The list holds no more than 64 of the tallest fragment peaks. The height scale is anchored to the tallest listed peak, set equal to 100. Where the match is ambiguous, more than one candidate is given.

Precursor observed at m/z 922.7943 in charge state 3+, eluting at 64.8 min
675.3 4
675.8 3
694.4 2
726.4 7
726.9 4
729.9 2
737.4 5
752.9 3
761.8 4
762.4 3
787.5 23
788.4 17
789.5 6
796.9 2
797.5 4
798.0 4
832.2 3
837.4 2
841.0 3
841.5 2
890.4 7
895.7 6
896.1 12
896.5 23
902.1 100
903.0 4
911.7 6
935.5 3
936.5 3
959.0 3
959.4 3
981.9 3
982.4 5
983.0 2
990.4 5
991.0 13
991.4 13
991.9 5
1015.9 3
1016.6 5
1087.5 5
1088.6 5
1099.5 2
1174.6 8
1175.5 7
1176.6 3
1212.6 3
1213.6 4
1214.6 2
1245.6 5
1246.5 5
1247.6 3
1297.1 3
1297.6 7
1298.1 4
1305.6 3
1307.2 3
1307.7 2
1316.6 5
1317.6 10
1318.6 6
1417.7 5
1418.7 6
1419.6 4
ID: [+304.2071]-AVM[+15.9949]DVVYNHTAASGQDPTSVLDR [very high]
Modified residues: a TMTpro tag on the N-terminus and oxidation on M3
Intensity explained: 20%
Species: Streptomyces formicae
Measured neutral mass: 2765.361 Da
Order not shown by the fragments: A1-D4, Y7-N8, G14-D16, P17-R23
Annotation:
m/z 737.4: b4+
m/z 787.5: y7+
m/z 935.5: b6+
m/z 991.0: b16++
m/z 1087.5: y10+
m/z 1174.6: y11+
m/z 1175.5: y11+ iso1
m/z 1212.6: b8+
m/z 1245.6: y12+
m/z 1246.5: y12+ iso1
m/z 1316.6: y13+
m/z 1417.7: y14+

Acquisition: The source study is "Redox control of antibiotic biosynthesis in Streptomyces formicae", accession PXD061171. Species: Streptomyces formicae. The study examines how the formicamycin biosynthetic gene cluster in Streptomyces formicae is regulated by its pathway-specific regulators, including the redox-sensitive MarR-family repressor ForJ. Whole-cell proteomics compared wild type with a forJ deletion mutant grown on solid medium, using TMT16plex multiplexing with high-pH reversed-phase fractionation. The sample: material: whole-cell biomass; medium: SFM agar; time: 5 days growth. The proteins underwent trypsin digestion. Acquisition details: instrument Orbitrap Eclipse, fragmentation CID. MS2 resolution: low (0.5 m/z tolerance).